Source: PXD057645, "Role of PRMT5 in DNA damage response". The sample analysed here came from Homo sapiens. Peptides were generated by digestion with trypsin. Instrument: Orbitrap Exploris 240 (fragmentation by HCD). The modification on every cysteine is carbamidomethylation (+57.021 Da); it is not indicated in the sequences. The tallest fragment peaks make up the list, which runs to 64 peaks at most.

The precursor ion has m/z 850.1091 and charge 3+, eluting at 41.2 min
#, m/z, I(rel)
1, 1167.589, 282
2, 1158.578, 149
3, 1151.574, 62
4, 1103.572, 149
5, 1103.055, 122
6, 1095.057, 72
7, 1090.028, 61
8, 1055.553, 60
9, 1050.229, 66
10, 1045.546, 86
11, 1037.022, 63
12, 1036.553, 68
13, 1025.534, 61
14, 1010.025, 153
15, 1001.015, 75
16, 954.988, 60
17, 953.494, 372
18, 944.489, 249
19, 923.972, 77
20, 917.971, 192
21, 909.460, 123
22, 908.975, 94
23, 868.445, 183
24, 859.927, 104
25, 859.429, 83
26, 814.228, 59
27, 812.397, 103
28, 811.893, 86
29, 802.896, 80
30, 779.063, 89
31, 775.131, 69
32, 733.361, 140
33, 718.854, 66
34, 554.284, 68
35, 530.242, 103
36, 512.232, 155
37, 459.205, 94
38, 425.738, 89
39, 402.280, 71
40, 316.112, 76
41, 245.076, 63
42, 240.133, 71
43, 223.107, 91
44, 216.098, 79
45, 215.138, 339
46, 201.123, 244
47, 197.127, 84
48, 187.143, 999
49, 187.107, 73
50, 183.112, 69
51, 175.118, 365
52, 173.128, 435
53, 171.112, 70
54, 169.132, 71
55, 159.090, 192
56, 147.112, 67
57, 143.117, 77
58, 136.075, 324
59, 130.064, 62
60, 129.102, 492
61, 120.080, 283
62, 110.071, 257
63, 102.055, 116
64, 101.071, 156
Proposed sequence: TIEDAIAVLSVAEEAADRHPERR [99%]
Modified residues: none; Chemical formula: C107H178N34O38; Calculated monoisotopic mass: 2547.3041 Da; Precursor error: +0.5 ppm; Share of listed intensity explained: 69%; Bonds covered: 13 of 22; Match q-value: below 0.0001; From protein: Coiled-coil domain-containing protein 124 (CCDC124, Q96CT7); Location: 146-168; Order not shown by the fragments: T1-I2, S10-V11, A12-E14, A16-D17, R18-R22
Fragment assignments:
m/z 175.12: y1 +R
m/z 425.74: y6 2+
m/z 1036.55: y8 +AD
m/z 554.28: y9 2+ +A
m/z 718.85: y12 2+ +AEE
m/z 811.89: y14 2+ +SV
m/z 868.45: y15 2+ +L
m/z 917.97: y16 2+ +V
m/z 953.49: y17 2+ +A
m/z 1010.03: y18 2+ +I
m/z 1045.55: y19 2+ +A
m/z 1103.06: y20 2+ +D
m/z 1167.59: y21 2+ +E
m/z 215.14: b2 +TI
m/z 459.21: b4 +ED
m/z 530.24: b5 +A
m/z 802.90: y14-H2O 2+
m/z 859.43: y15-H2O 2+
m/z 859.93: y15-NH3 2+
m/z 908.98: y16-H2O 2+
m/z 909.46: y16-NH3 2+
m/z 944.49: y17-H2O 2+
m/z 1001.02: y18-H2O 2+
m/z 1037.02: y19-NH3 2+
m/z 1158.58: y21-H2O 2+
m/z 197.13: b2-H2O
m/z 512.23: b5-H2O
m/z 187.14: a2
m/z 143.12: internal AV-CO
m/z 171.11: internal AV
m/z 173.13: internal LS-CO
m/z 183.11: internal LS-H2O
m/z 187.11: internal SV
m/z 201.12: internal LS
m/z 245.08: internal ED
m/z 316.11: internal EDA
m/z 102.06: imm(E)
m/z 110.07: imm(H)
m/z 812.40: y14 2+ isotope